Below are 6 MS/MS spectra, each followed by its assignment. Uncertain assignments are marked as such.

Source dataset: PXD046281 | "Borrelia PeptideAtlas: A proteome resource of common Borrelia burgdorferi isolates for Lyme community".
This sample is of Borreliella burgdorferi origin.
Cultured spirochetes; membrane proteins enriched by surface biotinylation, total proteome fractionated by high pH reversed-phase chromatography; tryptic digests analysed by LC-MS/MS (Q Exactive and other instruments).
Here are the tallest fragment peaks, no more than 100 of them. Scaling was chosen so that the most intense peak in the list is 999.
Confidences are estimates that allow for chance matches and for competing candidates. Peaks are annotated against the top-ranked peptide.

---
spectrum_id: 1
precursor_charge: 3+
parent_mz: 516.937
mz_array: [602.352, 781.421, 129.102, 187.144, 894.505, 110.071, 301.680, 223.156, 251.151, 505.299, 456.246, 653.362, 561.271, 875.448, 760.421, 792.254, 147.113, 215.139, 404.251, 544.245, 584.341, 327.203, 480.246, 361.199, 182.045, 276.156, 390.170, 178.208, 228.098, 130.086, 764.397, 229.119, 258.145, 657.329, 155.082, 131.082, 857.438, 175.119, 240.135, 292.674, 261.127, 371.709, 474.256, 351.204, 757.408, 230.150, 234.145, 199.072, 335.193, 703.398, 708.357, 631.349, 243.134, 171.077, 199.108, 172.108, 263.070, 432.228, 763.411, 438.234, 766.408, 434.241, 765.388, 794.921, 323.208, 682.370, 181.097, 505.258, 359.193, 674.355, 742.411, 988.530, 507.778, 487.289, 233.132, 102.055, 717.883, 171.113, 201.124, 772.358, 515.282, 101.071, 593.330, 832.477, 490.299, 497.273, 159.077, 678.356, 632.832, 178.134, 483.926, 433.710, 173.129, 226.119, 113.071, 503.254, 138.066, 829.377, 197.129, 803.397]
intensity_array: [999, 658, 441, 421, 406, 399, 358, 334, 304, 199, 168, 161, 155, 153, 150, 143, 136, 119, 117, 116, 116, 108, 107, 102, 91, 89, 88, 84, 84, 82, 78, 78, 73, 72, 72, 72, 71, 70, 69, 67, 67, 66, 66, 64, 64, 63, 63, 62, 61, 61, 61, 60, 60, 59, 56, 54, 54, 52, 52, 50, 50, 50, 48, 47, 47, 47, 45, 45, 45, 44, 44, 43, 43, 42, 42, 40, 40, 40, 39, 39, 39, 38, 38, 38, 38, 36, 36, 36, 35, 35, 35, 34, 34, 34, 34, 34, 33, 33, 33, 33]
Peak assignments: nothing assigned
Rank 1: unidentified

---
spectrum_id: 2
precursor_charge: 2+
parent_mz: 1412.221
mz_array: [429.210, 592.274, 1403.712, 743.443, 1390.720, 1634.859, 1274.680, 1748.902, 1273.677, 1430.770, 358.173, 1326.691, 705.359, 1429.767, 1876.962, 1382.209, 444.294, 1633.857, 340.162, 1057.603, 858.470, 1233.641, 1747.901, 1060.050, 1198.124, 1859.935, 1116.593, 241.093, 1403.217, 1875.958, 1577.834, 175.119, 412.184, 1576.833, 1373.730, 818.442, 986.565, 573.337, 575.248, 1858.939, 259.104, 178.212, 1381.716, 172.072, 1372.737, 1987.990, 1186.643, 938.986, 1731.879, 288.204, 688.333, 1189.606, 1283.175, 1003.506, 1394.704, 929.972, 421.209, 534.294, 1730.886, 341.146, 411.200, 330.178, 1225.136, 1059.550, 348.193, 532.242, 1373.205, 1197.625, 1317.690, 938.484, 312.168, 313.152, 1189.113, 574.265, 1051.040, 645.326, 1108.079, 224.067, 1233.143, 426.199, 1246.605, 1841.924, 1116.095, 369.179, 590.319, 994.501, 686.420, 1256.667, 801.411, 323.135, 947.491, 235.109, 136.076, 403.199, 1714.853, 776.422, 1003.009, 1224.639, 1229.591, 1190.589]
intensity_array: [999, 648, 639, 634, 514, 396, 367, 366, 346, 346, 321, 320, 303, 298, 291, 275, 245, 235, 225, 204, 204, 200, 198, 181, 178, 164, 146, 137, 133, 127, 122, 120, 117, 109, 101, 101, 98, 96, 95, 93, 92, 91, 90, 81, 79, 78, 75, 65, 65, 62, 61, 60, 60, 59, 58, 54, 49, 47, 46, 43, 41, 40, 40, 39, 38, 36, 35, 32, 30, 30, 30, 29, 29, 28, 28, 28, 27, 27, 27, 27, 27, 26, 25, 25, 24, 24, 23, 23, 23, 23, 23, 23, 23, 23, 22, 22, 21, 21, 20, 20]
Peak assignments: imm. Y = 136.076 | int. NG = 172.072 | y1 = 175.119 | int. AY = 235.109 | y2 = 288.204 | int. AYI = 348.193 | int. SVAY = 421.209 | y4 = 444.294 | y5 = 573.337 | y6 = 686.420 | y7 = 743.443 | b7-NH3 = 801.411 | b7 = 818.442 | y8 = 858.470 | y18-NH3^2+ = 929.972 | y18^2+ = 938.484 | y18^2+ isotope = 938.986 | y9 = 986.565 | y19-NH3^2+ = 994.501 | y19^2+ = 1003.009 | y19^2+ isotope = 1003.506 | y20-NH3^2+ = 1051.040 | y10 = 1057.603 | y20^2+ = 1059.550 | y20^2+ isotope = 1060.050 | y21^2+ = 1116.095 | y21^2+ isotope = 1116.593 | y11 = 1186.643 | y22-NH3^2+ = 1189.113 | y22-NH3^2+ isotope = 1189.606 | y22^2+ = 1197.625 | y22^2+ isotope = 1198.124 | y23-NH3^2+ = 1224.639 | y23-NH3^2+ isotope = 1225.136 | y23^2+ = 1233.143 | y23^2+ isotope = 1233.641 | b11 = 1246.605 | y12-NH3 = 1256.667 | y12 = 1273.677 | y12 isotope = 1274.680 | y25-NH3^2+ = 1317.690 | y13 = 1372.737 | y13 isotope = 1373.730 | p-NH3^2+ = 1403.217 | p-NH3^2+ isotope = 1403.712 | y14 = 1429.767 | y14 isotope = 1430.770 | y15 = 1576.833 | y15 isotope = 1577.834 | y16 = 1633.857 | y16 isotope = 1634.859 | y17-NH3 = 1730.886 | y17-NH3 isotope = 1731.879 | y17 = 1747.901 | y17 isotope = 1748.902 | y18-NH3 = 1858.939 | y18-NH3 isotope = 1859.935 | y18 = 1875.958 | y18 isotope = 1876.962 | y19-NH3 = 1987.990
Rank 1: (+42.01)-Q(+0.98)SVAYILEQNGFGVSEAKDGLEGVLR via the M+1 peak
Confidence: 90%
Matched intensity: 61%

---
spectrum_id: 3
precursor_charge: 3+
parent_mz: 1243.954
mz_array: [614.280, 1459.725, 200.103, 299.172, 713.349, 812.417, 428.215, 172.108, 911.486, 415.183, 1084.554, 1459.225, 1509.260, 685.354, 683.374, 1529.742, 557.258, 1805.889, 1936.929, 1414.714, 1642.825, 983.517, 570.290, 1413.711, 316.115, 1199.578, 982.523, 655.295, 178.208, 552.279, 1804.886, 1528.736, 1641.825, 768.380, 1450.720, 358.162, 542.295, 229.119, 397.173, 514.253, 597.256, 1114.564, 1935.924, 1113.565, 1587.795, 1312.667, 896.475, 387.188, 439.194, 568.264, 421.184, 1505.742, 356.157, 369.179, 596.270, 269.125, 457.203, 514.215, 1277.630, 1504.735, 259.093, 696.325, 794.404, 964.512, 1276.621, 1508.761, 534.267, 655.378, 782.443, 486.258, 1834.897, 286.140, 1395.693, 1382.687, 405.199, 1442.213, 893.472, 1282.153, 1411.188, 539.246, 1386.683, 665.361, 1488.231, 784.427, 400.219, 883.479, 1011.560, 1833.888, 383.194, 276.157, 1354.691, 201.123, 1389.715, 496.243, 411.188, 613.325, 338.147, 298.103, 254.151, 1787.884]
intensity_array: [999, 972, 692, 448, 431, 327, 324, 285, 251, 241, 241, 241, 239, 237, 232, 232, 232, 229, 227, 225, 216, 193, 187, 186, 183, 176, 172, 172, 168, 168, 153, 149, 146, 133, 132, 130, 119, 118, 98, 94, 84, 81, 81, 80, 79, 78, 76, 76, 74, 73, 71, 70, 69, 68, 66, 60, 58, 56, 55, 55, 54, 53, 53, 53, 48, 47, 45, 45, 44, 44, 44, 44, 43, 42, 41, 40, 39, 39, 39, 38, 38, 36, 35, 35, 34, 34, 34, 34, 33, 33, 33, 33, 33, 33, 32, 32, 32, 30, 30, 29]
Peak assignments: nothing assigned
Rank 1: unidentified

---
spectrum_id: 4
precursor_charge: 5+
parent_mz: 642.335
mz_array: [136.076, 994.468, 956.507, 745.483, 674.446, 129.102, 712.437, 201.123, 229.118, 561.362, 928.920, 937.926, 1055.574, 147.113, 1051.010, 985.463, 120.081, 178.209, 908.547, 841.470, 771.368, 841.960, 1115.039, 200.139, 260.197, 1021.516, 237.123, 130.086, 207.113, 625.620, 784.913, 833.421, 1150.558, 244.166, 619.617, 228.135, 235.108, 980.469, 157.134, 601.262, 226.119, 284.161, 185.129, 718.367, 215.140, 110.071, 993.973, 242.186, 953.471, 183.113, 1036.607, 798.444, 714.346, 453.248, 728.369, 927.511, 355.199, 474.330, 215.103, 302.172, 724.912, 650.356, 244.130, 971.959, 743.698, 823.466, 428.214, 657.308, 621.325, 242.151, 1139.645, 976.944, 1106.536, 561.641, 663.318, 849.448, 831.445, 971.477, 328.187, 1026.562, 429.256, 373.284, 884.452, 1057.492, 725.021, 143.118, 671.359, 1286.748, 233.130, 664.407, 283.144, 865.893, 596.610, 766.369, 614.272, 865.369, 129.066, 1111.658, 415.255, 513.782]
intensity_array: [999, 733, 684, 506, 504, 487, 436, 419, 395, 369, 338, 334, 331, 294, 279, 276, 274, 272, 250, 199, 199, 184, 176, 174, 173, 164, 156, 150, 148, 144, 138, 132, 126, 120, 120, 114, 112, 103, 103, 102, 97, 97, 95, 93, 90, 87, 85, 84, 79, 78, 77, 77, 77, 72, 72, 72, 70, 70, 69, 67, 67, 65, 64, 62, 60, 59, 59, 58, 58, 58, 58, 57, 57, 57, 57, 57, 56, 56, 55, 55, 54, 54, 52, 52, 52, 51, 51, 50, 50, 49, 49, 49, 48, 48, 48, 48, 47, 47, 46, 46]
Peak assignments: imm. H = 110.071 | int. AG = 129.066 | y1-H2O = 129.102 | y1-NH3 = 130.086 | imm. Y = 136.076 | y1 = 147.113 | int. LA-CO = 157.134 | int. SL-H2O = 183.113 | int. LA = 185.129 | int. SL = 201.123 | int. AY-CO = 207.113 | int. TL = 215.140 | int. LD = 229.118 | int. AY = 235.108 | int. LAG = 242.151 | b2 = 242.186 | y2 = 260.197 | b5-H2O^2+ = 302.172 | y3 = 373.284 | int. ISTL = 415.255 | y4 = 474.330 | y5 = 561.362 | b16^3+ = 596.610 | b17^3+ = 625.620 | b18^3+ = 663.318 | y6 = 674.446 | b6-H2O = 718.367 | b21^3+ = 743.698 | y7 = 745.483 | b15^2+ = 865.893 | y8 = 908.547 | b17-H2O^2+ = 928.920 | b17^2+ = 937.926 | b18-H2O^2+ = 985.463 | b18^2+ = 994.468 | b9 = 1021.516 | y10 = 1036.607 | b19^2+ = 1051.010 | b21^2+ = 1115.039 | b22^2+ = 1150.558
Rank 1: KIHQNN(+0.98)GLDTENNHNGSLLAGAYAISTLIK
Confidence: 50%
Not ruled out: KIHQNNGLDTENNHN(+0.98)GSLLAGAYAISTLIK - 25%; KIHQN(+0.98)NGLDTENNHNGSLLAGAYAISTLIK - 10%; KIHQNNGLDTEN(+0.98)NHNGSLLAGAYAISTLIK - 5%

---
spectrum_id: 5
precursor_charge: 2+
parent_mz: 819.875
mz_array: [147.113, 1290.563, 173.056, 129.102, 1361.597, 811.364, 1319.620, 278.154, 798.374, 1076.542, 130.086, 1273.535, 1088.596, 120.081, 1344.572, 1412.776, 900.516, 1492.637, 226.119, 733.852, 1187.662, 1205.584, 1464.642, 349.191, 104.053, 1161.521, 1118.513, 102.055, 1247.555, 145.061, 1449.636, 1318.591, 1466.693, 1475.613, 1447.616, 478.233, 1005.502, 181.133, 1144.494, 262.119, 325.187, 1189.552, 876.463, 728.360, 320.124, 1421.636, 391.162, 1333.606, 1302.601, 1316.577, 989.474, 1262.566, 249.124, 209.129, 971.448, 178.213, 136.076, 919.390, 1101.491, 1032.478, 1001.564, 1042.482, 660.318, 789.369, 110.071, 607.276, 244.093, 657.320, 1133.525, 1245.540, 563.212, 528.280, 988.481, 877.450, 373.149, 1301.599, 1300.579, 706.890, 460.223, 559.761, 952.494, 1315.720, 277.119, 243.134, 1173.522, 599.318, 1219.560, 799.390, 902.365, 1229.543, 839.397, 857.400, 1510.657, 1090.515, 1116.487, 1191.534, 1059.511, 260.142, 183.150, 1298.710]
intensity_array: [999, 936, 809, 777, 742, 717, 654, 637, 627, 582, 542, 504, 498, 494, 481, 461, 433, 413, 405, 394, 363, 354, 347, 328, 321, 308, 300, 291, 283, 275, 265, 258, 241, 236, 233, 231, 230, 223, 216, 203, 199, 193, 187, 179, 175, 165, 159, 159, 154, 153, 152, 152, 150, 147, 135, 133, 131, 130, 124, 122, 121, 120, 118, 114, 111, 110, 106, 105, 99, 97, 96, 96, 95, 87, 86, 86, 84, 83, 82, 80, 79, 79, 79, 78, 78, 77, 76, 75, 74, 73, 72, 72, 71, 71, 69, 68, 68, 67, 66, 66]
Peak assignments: imm. E = 102.055 | imm. M = 104.053 | imm. F = 120.081 | y1-H2O = 129.102 | y1-NH3 = 130.086 | y1 = 147.113 | int. LE = 243.134 | y2-H2O = 260.142 | y2 = 278.154 | y3 = 349.191 | y4-H2O = 460.223 | y4 = 478.233 | int. ERLE = 528.280 | y5 = 607.276 | p-NH3^2+ = 811.364 | y7 = 876.463 | b7-NH3 = 902.365 | b7 = 919.390 | y8-NH3 = 988.481 | y8 = 1005.502 | b8 = 1032.478 | y9-NH3 = 1059.511 | y9 = 1076.542 | a9 = 1133.525 | b9-NH3 = 1144.494 | b9 = 1161.521 | y10 = 1205.584 | a10 = 1262.566 | b10-NH3 = 1273.535 | b10 = 1290.563 | y11-H2O = 1302.601 | a11 = 1333.606 | b11-NH3 = 1344.572 | b11 = 1361.597 | a12 = 1464.642 | b12-NH3 = 1475.613 | b12 = 1492.637
Rank 1: (+42.01)-EFN(+0.98)EAERLEEAMK
Confidence: 85%
Matched intensity: 51%

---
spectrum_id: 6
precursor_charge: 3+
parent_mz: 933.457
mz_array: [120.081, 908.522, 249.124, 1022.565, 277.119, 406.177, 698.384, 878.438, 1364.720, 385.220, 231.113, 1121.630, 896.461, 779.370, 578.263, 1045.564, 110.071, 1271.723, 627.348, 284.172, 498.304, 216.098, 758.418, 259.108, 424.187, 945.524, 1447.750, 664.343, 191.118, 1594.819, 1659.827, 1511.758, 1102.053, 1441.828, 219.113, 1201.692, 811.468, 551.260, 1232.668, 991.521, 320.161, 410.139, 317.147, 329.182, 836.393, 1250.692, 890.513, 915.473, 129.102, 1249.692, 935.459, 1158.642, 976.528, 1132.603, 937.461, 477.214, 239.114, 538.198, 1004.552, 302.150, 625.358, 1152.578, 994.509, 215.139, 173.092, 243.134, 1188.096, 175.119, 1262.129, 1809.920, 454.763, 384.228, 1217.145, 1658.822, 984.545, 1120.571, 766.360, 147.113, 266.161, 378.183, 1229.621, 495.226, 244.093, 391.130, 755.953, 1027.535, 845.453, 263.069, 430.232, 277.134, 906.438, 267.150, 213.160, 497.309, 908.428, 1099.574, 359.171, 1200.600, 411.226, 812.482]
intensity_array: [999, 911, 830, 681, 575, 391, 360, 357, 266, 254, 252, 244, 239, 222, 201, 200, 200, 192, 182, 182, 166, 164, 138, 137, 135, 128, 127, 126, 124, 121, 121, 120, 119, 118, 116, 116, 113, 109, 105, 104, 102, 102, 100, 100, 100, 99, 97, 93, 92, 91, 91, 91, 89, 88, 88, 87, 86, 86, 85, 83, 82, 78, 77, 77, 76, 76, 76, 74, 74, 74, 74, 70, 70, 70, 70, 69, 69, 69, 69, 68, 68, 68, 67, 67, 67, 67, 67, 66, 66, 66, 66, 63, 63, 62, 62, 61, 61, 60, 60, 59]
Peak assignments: imm. H = 110.071 | imm. F = 120.081 | y1-H2O = 129.102 | y1 = 147.113 | int. AT = 173.092 | int. FA-CO = 191.118 | int. LT = 215.139 | int. SQ = 216.098 | int. FA = 219.113 | int. TH = 239.114 | int. EL = 243.134 | int. DQ = 244.093 | a2 = 249.124 | b2-H2O = 259.108 | int. M(+15.99)D = 263.069 | y2-H2O = 266.161 | b2 = 277.119 | y2 = 284.172 | int. FAT-H2O = 302.150 | int. TSQ = 317.147 | int. FAT = 320.161 | int. SQL = 329.182 | y3 = 385.220 | int. M(+15.99)DQ = 391.130 | b3-H2O = 406.177 | int. FM(+15.99)D = 410.139 | int. PLAE = 411.226 | b3 = 424.187 | int. TSQL = 430.232 | y8^2+ = 454.763 | b4-H2O = 477.214 | b4 = 495.226 | y4 = 498.304 | int. QFM(+15.99)D = 538.198 | b5-H2O = 578.263 | int. PLAELT = 625.358 | y5 = 627.348 | y6 = 698.384 | y7 = 811.468 | y7 isotope = 812.482 | y8-H2O = 890.513 | b8-H2O = 906.438 | y8 = 908.522 | y16^2+ = 937.461 | y9-H2O = 1004.552 | y9 = 1022.565 | y10 = 1121.630 | y11-NH3 = 1232.668 | y11 = 1249.692 | y11 isotope = 1250.692 | y12 = 1364.720 | y13-CH4SO = 1447.750 | y13 = 1511.758 | y14-CH4SO = 1594.819 | y14 = 1658.822 | y14 isotope = 1659.827 | y16-CH4SO = 1809.920
Rank 1: EFFATSQLSQFM(+15.99)DQVNPLAELTHK via the M+1 peak
Confidence: 75%
Not ruled out: EFFATSQ(+0.98)LSQFM(+15.99)DQVNPLAELTHK - 20%